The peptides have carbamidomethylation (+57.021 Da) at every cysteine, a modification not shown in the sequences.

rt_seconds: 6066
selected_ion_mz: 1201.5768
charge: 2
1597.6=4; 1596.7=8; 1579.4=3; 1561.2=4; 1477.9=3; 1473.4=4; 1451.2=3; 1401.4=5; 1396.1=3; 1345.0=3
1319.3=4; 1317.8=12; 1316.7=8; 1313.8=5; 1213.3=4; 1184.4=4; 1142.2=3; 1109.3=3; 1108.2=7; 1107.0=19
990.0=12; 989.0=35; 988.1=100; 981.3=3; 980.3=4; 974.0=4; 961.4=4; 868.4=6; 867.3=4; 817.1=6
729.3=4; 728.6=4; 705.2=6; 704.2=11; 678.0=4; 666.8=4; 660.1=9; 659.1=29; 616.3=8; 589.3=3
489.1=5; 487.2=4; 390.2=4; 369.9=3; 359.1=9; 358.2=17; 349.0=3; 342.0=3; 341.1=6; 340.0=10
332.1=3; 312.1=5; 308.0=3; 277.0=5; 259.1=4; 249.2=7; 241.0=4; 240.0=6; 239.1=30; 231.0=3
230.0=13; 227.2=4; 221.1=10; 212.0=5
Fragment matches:
- 358.2: y3+
- 489.1: y4+
- 704.2: y7+
- 867.3: y8+
- 980.3: y9+
- 249.2: b2+
- 340.0: y3-H2O+
- 332.1: b3-H2O+
- 589.3: b5-H2O+
- 221.1: a2+
- 705.2: y7+ isotope
Matches:
#1 TFTQEEAPELFEIYGGTMPNK | 0.90
PTMs: none
Calculated monoisotopic mass: 2401.1148 Da
Intensity explained: 15%
Backbone bonds with an ion: 6 of 20
Observed mass: 2401.139 Da
Order not shown by the fragments: T1-F2, T3-E12, G15-T17, P19-K21

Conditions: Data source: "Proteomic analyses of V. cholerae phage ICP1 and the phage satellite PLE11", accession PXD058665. The study's record names Vibrio cholerae O1 biovar El Tor str. N16961 and Vibrio phage ICP1_2006_E. Sample details: strain: ICP1_2006_Dha_E deltaCRISPR deltacas2-3; material: purified ICP1 virions; genotype: PLE-negative host; treatment: infection with ICP1_2006_Dha_E deltaCRISPR deltacas2-3 at MOI 2.5. Digestion enzyme: trypsin. The fragmentation method was HCD, and the measurements were made on Orbitrap Fusion Lumos. Expect fragment mass errors of up to 0.5 m/z.